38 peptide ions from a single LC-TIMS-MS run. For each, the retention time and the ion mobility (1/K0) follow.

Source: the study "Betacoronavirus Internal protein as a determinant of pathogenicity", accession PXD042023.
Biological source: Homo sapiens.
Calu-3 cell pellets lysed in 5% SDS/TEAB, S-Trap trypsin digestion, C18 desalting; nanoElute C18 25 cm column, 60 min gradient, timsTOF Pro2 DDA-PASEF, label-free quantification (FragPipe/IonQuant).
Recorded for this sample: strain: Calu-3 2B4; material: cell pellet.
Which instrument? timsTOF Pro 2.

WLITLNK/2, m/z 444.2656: 38.5 min, 1/K0 0.793
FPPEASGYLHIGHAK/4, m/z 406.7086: 28.7 min, 1/K0 0.731
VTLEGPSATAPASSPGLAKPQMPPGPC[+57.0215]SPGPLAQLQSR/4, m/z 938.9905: 41.4 min, 1/K0 1.100
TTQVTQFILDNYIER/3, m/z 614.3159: 46.7 min, 1/K0 0.879
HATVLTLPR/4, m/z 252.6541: 22.0 min, 1/K0 0.631
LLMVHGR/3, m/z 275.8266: 14.5 min, 1/K0 0.670
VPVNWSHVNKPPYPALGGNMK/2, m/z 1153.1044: 33.7 min, 1/K0 1.263
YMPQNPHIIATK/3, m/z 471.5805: 22.4 min, 1/K0 0.831
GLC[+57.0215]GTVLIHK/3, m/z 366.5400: 22.6 min, 1/K0 0.723
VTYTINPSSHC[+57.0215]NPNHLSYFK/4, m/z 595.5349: 28.9 min, 1/K0 0.941
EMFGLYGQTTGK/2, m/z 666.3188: 34.4 min, 1/K0 0.973
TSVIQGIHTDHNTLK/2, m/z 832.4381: 20.0 min, 1/K0 1.116
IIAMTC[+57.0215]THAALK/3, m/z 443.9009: 22.6 min, 1/K0 0.786
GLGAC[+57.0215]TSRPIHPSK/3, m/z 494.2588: 11.4 min, 1/K0 0.785
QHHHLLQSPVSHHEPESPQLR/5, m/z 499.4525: 15.9 min, 1/K0 0.815
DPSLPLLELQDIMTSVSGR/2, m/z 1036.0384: 58.4 min, 1/K0 1.212
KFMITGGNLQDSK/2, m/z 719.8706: 24.1 min, 1/K0 0.989
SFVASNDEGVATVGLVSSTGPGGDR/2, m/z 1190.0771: 39.6 min, 1/K0 1.276
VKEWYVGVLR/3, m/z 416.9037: 33.5 min, 1/K0 0.764
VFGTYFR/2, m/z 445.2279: 30.7 min, 1/K0 0.811
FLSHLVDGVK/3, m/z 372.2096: 28.3 min, 1/K0 0.786
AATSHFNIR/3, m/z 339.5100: 13.2 min, 1/K0 0.683
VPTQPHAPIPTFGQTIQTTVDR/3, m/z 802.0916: 38.7 min, 1/K0 0.970
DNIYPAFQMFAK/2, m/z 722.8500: 46.8 min, 1/K0 1.010
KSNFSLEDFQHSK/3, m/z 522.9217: 22.9 min, 1/K0 0.814
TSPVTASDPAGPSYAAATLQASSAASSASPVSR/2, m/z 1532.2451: 39.2 min, 1/K0 1.507
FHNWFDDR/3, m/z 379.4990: 28.5 min, 1/K0 0.718
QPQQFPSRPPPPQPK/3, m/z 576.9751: 18.9 min, 1/K0 0.914
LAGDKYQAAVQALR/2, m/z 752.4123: 27.6 min, 1/K0 1.046
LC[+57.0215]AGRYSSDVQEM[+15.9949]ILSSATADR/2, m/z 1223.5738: 40.6 min, 1/K0 1.306
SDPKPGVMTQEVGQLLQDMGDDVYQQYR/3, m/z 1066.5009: 51.9 min, 1/K0 1.092
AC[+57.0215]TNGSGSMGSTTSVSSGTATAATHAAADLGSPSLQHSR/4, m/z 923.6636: 33.7 min, 1/K0 1.115
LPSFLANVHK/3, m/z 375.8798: 31.1 min, 1/K0 0.724
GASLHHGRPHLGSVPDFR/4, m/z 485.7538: 19.1 min, 1/K0 0.831
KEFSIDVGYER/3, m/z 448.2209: 28.6 min, 1/K0 0.749
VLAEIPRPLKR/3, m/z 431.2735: 23.2 min, 1/K0 0.760
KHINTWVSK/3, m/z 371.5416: 8.9 min, 1/K0 0.723
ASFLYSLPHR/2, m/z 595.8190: 31.7 min, 1/K0 0.954